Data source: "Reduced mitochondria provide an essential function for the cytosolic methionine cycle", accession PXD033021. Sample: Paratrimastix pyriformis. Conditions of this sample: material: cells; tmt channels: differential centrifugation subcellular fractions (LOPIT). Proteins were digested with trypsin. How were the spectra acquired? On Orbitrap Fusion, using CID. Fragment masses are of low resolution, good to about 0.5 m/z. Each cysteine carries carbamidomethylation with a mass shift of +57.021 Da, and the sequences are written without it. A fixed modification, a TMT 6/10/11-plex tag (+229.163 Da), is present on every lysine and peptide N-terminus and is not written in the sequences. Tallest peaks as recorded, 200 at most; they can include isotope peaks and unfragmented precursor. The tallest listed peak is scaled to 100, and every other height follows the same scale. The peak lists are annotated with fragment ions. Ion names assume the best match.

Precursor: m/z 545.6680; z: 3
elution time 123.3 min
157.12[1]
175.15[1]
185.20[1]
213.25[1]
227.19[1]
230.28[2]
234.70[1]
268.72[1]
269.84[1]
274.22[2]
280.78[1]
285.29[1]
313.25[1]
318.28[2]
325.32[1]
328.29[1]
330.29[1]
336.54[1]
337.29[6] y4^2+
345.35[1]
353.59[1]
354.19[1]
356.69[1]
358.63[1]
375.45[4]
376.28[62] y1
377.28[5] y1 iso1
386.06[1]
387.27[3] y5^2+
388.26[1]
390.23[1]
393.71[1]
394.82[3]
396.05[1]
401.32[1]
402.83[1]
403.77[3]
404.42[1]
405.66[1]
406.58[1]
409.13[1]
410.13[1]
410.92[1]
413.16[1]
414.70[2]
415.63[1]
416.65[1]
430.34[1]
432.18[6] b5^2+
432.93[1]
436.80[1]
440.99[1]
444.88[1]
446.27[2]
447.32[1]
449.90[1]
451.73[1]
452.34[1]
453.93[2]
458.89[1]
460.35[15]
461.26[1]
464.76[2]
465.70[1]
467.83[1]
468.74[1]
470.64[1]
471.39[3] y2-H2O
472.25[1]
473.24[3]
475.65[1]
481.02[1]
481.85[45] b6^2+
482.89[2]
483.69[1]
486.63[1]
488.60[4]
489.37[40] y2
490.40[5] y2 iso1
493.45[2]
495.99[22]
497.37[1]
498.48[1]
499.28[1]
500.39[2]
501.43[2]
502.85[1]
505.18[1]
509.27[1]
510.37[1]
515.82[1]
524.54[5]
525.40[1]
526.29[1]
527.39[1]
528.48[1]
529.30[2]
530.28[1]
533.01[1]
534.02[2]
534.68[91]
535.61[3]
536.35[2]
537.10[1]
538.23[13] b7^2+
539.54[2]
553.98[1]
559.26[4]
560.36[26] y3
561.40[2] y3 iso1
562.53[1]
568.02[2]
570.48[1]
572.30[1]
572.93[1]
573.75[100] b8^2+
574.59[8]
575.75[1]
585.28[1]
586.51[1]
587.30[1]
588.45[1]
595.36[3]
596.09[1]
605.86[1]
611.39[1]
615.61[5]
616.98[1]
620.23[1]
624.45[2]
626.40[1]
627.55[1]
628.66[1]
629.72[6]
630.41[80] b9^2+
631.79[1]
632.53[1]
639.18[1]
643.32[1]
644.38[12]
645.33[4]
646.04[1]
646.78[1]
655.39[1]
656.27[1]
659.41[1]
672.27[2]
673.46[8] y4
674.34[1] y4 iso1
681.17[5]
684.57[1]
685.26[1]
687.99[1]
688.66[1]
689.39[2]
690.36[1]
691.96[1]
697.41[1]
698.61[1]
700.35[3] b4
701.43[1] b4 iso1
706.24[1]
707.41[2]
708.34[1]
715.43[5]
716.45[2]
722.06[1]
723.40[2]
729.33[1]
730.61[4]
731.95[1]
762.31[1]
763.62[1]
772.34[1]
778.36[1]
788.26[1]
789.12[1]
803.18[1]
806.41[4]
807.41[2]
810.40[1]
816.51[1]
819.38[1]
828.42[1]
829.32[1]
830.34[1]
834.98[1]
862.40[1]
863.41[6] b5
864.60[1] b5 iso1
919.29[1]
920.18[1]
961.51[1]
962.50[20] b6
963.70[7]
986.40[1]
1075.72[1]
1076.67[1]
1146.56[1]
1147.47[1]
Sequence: QNLDYVLALK
How sure: almost certain, 99%
Chemical formula: C70[13C]8H129N15[15N]2O20
Error: +0.8 ppm
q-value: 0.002
From protein: 40S ribosomal protein S9-2 (PAPYR_5108, A0ABQ8UIJ8)
Location: 88-97
Stretches of unproven order: Q1-D4